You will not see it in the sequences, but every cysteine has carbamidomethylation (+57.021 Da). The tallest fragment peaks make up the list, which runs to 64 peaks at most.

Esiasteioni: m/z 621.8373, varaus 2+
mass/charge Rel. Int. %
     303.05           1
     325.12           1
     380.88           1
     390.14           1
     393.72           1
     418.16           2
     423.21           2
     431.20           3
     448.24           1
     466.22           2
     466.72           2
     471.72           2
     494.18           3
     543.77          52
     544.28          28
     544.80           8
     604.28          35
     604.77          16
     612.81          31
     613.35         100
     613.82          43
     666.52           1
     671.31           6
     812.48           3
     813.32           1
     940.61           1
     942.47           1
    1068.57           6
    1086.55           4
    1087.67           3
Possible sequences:
* RQIREEQQR	high, 99%
Formula: C49H87N21O17 | Error: +0.9 ppm | Cleavages seen: 2 of 8 | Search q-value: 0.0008 | Measured neutral mass: 1241.660 Da | Order taken from the database: Q2-E6, Q7-R9
Fragment assignments: y3 = 431.20; y8 = 1086.55; y8++ = 543.77; b6 = 812.48; y5-H2O = 671.31; prec-H2O++ = 612.81; prec-NH3++ = 613.82; b6 isotope = 813.32; y8 isotope = 1087.67

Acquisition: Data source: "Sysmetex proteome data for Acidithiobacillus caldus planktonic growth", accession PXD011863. The sample derives from Acidithiobacillus caldus. The sample: material: planktonic cells. The enzyme used for digestion was trypsin. Analysis was carried out on LTQ Orbitrap Elite. Fragment masses are of low resolution, good to about 0.5 m/z.